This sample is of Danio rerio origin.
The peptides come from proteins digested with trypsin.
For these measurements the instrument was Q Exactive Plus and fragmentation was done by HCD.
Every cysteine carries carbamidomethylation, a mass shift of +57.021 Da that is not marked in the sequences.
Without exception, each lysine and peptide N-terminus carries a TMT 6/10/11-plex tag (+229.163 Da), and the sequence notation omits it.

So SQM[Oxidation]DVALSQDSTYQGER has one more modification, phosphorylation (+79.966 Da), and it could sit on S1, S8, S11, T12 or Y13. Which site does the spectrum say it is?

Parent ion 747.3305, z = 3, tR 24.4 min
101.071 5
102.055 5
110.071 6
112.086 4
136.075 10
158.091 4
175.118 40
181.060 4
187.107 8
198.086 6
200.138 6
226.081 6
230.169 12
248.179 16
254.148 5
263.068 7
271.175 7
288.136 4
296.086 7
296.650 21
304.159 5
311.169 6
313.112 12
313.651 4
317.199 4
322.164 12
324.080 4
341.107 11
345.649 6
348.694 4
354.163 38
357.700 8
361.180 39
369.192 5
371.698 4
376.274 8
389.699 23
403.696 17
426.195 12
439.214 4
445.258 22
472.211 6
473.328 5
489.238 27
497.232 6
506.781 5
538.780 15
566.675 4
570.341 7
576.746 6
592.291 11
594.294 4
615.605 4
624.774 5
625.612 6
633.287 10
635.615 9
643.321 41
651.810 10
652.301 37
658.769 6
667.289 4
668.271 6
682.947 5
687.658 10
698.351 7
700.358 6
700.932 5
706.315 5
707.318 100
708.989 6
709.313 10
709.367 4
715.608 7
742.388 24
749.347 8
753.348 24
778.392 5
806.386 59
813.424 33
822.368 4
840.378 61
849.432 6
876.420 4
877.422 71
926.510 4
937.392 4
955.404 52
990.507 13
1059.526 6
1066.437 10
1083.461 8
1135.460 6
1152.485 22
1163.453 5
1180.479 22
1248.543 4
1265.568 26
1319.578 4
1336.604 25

y7 at 840.378, y8 at 955.404 and y9 at 1083.461 can be matched with the modification on S8, but not with it on S11. The evidence from y6 at 753.348, y7 at 840.378 and y8 at 955.404 fits S8 and not T12. Ion(s) y5 at 652.301, y7 at 840.378 and y8 at 955.404: match for S8, no match for Y13. The modification is assigned to S8: SQM[Oxidation]DVALS[Phospho]QDSTYQGER.

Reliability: 99%
Marked peaks: 101.071: immonium Q | 102.055: immonium E | 112.086: immonium R-17 | 136.075: immonium Y | 158.091: y1-17 | 175.118: y1 | 230.169: tag ion | 263.068: int M[Oxidation]D | 304.159: y2 | 317.199: b1 | 361.180: y3 | 445.258: b2 | 472.211: y4-17 | 489.238: y4 | 576.746: y10-98(2+) | 592.291: b3 | 633.287: y11-98(2+) | 643.321: b4-64 | 652.301: y5 | 707.318: b4 | 742.388: b5-64 | 753.348: y6 | 778.392: a5 | 806.386: b5 | 813.424: b6-64 | 822.368: y7-18 | 840.378: y7 | 849.432: a6 | 877.422: b6 | 926.510: b7-64 | 937.392: y8-18 | 955.404: y8 | 990.507: b7 | 1059.526: b8-98 | 1066.437: y9-17 | 1083.461: y9 | 1152.485: y10-98 | 1265.568: y11-98 | 1336.604: y12-98